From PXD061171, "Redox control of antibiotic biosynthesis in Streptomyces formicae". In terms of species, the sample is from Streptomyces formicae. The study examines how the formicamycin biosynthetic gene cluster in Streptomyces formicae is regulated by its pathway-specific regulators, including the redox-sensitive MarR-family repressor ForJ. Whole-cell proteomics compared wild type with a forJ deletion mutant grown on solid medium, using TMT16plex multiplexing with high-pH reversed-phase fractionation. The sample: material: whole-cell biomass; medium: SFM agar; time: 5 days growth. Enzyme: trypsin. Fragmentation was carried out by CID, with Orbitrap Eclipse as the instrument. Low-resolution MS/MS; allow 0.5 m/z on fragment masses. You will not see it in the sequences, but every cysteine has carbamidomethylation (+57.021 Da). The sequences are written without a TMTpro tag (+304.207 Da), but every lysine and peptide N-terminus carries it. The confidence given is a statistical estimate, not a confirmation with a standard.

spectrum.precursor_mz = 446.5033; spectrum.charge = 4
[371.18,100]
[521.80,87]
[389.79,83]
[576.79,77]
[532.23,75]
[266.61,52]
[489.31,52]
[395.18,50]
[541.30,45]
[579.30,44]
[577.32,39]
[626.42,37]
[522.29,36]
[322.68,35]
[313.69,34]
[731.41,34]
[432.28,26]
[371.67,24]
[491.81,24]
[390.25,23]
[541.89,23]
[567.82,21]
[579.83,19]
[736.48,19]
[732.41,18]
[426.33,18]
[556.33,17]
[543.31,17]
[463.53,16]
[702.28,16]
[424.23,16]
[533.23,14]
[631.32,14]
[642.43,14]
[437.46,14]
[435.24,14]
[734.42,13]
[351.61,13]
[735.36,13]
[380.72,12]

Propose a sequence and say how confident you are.
1. LAHDGALVAVHYGR (secure)

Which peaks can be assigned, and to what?
313.69 = b3²⁺, 371.18 = b4²⁺, 390.25 = a1, 395.18 = y3, 435.24 = b6²⁺, 489.31 = b2, 491.81 = b7²⁺, 521.80 = y10²⁺, 532.23 = y4, 533.23 = y4 13C, 541.30 = b8²⁺, 567.82 = b9-H2O²⁺, 576.79 = b9²⁺, 579.30 = y11²⁺, 626.42 = b3 or b10²⁺, 631.32 = y5, 702.28 = y6

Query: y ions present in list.
y3, y4, y5, y6, y10 and y11.

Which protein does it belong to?
3-oxoacyl-[acyl-carrier protein] reductase (KY5_7357c, A0A291QLQ4), residues 26 to 39.

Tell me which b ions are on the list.
b2, b3, b4, b6, b7, b8 and b9.

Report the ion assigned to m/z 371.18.
The peak at m/z 371.18 comes from b4²⁺, that is, the first 4 residues (LAHD), charge 2+.